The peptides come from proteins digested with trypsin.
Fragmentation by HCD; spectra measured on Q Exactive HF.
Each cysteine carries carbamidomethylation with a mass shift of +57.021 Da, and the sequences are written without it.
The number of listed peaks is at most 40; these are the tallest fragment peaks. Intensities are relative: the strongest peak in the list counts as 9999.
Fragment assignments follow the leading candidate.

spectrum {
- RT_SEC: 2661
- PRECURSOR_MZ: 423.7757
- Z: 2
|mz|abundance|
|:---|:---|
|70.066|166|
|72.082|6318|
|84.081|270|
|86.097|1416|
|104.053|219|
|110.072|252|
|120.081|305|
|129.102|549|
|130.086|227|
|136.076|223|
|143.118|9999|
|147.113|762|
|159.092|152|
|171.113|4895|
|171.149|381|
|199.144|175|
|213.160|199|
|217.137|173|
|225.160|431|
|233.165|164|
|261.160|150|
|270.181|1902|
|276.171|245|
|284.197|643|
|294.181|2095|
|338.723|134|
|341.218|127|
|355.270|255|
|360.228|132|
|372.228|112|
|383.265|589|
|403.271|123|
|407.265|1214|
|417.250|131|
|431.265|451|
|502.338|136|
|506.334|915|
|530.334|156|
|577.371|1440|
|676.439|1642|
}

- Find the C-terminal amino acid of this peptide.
  Lysine, symbol K.

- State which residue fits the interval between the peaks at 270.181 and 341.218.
  Delta = 71.037; match: alanine (A) (residue mass 71.037).

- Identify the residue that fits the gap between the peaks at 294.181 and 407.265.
  The gap amounts to 113.084; the matching residue is leucine or isoleucine (L/I) at residue mass 113.084.

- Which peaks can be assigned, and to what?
  y1 147.113 | y2 294.181 | y3 407.265 | y4 506.334 | y5 577.371 | y6 676.439 | y6²⁺ 338.723 | b2 171.113 | b3 270.181 | b4 341.218 | y1-H2O 129.102 | y1-NH3 130.086 | y2-H2O 276.171 | a2 143.118 | int VV-CO 171.149 | int VV 199.144 | int VL 213.160 | int LF-CO 233.165 | int LF 261.160 | int AVL 284.197 | int VLF 360.228 | int VAVL 383.265 | int AVLF 431.265 | imm. V 72.082 | imm. K-NH3 84.081 | imm. L/I 86.097 | imm. F 120.081

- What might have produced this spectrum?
  AVVAVLFK (99%)

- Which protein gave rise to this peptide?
  carbonic anhydrase (caa, Q0JYI9), residues 143 to 150.

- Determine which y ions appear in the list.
  y1, y2, y3, y4, y5 and y6.